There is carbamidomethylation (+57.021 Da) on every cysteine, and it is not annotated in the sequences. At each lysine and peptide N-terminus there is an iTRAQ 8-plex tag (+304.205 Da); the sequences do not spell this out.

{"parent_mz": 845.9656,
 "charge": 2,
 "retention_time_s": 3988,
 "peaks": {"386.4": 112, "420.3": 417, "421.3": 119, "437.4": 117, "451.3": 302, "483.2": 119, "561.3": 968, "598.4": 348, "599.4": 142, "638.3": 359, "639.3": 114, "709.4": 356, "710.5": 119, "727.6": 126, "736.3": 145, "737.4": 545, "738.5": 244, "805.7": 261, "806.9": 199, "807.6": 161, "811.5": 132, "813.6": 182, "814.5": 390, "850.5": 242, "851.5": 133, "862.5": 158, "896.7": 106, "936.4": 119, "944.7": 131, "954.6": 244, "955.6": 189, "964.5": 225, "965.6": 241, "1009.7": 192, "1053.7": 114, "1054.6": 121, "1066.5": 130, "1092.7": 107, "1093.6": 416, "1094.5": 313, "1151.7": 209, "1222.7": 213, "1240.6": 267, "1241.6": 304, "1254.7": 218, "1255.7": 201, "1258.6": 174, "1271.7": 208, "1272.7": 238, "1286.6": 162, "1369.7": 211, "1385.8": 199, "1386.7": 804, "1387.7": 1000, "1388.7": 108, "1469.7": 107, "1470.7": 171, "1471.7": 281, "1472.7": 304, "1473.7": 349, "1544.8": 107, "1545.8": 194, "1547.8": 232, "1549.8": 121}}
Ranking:
1. DW[+31.9898]VLNEFK	0.90
Monoisotopic mass: 1689.9187 Da | Matched intensity: 38% | Backbone bonds with an ion: 7 of 7 | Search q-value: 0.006 | Source protein: Probable ATP-dependent RNA helicase DDX5 (Ddx5, A0A8I6G4Y3) | Location: 383-390 | Observed mass: 1689.917 Da
Annotated peaks: y1 +K (451.3), y2 +F (598.4), y3 +E (727.6), y5 +LN (954.6), y6 +V (1053.7), y7 +W[+31.9898] (1271.7), b1 +D (420.3), b2 +W[+31.9898] (638.3), b3 +V (737.4), b4 +L (850.5), b5 +N (964.5), b6 +E (1093.6), b7 +F (1240.6), y7-NH3 (1254.7), b7-H2O (1222.7), a3 (709.4), y2 isotope (599.4), b2 isotope (639.3), b3 isotope (738.5), b4 isotope (851.5), y5 isotope (955.6), b6 isotope (1094.5), y7-NH3 isotope (1255.7)

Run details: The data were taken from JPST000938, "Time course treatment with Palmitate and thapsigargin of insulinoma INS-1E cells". This sample is of Rattus rattus origin. The peptides result from digestion with trypsin. The peptide ions were fragmented by CID; the mass spectrometer was LTQ Orbitrap Velos. Expect fragment mass errors of up to 0.5 m/z.